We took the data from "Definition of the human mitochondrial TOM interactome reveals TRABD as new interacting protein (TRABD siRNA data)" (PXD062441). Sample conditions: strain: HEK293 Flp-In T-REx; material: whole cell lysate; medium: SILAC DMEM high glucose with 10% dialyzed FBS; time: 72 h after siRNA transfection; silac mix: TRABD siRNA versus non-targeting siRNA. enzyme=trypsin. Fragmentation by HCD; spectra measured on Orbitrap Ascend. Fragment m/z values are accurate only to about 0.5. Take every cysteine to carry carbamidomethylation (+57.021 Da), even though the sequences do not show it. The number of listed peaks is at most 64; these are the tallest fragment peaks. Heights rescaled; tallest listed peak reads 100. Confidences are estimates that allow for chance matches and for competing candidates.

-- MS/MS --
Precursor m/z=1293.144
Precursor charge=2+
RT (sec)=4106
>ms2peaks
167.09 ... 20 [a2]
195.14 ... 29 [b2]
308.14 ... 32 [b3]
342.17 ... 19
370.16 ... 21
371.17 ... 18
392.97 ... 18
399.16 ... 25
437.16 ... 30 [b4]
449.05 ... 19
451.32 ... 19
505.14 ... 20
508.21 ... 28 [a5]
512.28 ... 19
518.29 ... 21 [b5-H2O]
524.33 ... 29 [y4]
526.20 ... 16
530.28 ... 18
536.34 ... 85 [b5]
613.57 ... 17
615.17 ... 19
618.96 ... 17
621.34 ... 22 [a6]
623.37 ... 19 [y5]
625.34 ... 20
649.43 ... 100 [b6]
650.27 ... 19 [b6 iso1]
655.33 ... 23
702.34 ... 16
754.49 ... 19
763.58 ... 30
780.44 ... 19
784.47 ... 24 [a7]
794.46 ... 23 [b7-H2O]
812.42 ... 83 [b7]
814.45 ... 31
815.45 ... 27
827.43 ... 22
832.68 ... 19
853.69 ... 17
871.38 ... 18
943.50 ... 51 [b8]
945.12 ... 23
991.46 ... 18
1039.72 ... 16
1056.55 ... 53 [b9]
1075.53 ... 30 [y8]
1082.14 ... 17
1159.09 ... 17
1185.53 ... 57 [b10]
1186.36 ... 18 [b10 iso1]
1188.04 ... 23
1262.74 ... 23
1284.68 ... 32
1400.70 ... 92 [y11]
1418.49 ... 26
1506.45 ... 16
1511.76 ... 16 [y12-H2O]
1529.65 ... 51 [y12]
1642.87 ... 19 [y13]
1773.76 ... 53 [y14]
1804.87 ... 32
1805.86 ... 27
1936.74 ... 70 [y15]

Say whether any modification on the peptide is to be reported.
Affirmative: a heavy SILAC label on K21.

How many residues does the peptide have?
Peptide length = 21 residues.

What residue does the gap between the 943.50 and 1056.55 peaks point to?
The spacing comes out at 113.05. That corresponds to leucine or isoleucine (L/I), residue mass 113.08.

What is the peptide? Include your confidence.
HGLEVIYMIEPIDEYCVQQLK(+8) [99%]

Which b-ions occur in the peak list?
b2, b3, b4, b5, b6, b7, b8, b9 and b10.

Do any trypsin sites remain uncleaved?
No, none.